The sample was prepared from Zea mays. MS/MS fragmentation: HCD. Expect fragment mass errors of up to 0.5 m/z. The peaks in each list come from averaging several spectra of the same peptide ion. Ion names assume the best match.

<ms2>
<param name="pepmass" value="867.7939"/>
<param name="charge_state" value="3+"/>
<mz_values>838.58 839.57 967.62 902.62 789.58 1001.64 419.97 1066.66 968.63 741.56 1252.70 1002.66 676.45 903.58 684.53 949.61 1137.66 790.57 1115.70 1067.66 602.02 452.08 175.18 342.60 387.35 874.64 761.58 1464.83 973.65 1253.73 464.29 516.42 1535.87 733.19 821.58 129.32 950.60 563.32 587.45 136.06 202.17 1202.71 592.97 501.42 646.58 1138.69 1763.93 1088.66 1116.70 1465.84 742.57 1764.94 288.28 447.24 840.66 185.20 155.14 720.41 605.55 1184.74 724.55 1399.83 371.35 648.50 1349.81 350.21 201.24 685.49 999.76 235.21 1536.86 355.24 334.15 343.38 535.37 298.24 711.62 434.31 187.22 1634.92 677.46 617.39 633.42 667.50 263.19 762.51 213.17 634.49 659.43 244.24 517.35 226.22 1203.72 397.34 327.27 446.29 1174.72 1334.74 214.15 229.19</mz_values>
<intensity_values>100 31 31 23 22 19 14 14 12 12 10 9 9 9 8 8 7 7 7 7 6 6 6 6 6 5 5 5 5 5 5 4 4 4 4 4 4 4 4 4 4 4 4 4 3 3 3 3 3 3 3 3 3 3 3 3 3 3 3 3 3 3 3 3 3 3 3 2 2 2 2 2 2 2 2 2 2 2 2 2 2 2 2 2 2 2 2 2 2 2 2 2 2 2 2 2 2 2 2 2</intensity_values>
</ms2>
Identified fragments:
ion	m/z
y1+	175.18
y2+	288.28
y7++	371.35
y3+	387.35
y8++	419.97
b9++	501.42
y4+	516.42
y4+ 13C	517.35
y5+	587.45
b11++	602.02
y6-NH3+	667.50
b6+	676.45
b6+ 13C	677.46
y6+	684.53
y6+ 13C	685.49
b13++	733.19
y7+	741.56
y7+ 13C	742.57
b7+	789.58
b7+ 13C	790.57
y8-NH3+	821.58
y8+	838.58
y8+ 13C	839.57
b8+	902.62
b8+ 13C	903.58
y9-H2O+	949.61
y9+	967.62
y9+ 13C	968.63
a9+	973.65
b9+	1001.64
b9+ 13C	1002.66
y10+	1066.66
y10+ 13C	1067.66
b10+	1115.70
b10+ 13C	1116.70
y11+	1137.66
y11+ 13C	1138.69
b11-H2O+	1184.74
b11+	1202.71
b11+ 13C	1203.72
y12+	1252.70
y12+ 13C	1253.73
b12+	1349.81
y13+	1399.83
b13+	1464.83
b13+ 13C	1465.84
b14+	1535.87
b14+ 13C	1536.86
b15+	1634.92
b16+	1763.93
b16+ 13C	1764.94
Best match: FREATAILVNSFDAVEPGPAEVLR, secure
Modifications: none | Formula: C117H185N31O36 | Calculated mass: 2600.3599 Da | Residues whose order the peaks leave open: F1-A6